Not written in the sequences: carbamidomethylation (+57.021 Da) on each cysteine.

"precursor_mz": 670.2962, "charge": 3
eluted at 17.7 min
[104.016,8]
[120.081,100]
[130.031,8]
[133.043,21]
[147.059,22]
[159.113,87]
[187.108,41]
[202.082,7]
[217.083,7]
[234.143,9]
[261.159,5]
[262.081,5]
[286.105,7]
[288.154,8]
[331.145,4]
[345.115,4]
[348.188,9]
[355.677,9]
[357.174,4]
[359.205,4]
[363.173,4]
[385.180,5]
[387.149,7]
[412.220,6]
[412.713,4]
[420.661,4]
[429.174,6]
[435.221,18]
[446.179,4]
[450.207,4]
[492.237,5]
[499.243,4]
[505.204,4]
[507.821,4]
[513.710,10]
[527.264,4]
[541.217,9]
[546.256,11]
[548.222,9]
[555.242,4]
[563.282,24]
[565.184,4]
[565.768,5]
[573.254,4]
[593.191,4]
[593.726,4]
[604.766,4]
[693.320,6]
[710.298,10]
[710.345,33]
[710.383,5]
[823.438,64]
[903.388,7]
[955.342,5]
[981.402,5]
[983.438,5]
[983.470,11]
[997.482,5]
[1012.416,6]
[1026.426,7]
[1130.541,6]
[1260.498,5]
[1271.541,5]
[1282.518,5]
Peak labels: nothing assigned
Best match: unassigned
Precursor neutral mass: 2007.867 Da

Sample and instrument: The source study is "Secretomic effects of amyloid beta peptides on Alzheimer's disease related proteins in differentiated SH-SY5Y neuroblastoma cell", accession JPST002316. organism=Homo sapiens. Conditions of this sample: strain: SH-SY5Y; material: culture medium (secretome); differentiation: retinoic acid and BDNF; treatment: none; medium: DMEM with 10% FBS; method: nanoLC ZenoTOF 7600 DDA. Digestion: trypsin. Peptides were fragmented with HCD.